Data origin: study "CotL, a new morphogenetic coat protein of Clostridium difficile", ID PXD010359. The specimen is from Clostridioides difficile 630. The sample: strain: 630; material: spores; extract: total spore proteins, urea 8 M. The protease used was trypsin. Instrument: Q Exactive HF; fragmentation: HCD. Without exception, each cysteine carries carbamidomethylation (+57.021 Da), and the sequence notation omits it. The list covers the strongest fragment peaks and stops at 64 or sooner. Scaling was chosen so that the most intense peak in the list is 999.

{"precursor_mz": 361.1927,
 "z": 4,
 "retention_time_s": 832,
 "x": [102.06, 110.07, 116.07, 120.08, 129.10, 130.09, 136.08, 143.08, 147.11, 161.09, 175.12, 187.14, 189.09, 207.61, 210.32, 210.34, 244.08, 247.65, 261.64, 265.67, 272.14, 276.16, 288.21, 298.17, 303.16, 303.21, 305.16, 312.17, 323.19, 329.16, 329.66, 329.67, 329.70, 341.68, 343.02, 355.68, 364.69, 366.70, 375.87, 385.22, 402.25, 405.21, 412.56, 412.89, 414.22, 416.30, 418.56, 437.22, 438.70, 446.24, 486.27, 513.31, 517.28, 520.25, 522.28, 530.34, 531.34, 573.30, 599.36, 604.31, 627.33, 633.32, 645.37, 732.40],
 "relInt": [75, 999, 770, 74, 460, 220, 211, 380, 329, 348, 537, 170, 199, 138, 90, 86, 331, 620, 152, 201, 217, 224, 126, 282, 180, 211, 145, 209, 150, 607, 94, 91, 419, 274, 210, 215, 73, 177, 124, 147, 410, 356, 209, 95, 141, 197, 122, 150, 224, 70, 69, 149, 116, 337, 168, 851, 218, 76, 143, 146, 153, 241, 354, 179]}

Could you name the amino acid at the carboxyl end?
Lysine [K].

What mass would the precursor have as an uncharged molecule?
The neutral mass is 1440.742 Da, from (m/z − 1.00728) × 4.

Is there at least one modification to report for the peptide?
Yes, the peptide is modified: deamidation on N8.

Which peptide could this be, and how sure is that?
STLRDHSN(+0.98)NIRK [confident, 99%]

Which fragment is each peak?
- y1, 147.11
- y2, 303.21
- y3, 416.30
- y4, 530.34
- y4++, 265.67
- y5, 645.37
- y5++, 323.19
- y6, 732.40
- y6++, 366.70
- y10++, 627.33
- y10+++, 418.56
- b2, 189.09
- b5, 573.30
- b6++, 355.68
- y1-H2O, 129.10
- y1-NH3, 130.09
- y4-NH3, 513.31
- a2, 161.09
- LRD internal, 385.22
- TLRD internal, 486.27
- LRDH internal, 522.28
- imm H, 110.07

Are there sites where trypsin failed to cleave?
The sequence shows 2: after R4 and R11.

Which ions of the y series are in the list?
y1, y2, y3, y4, y5, y6 and y10.

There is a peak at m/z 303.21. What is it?
The peak at m/z 303.21 is assigned to y2, which represents the last 2 residues (RK), charge 1+.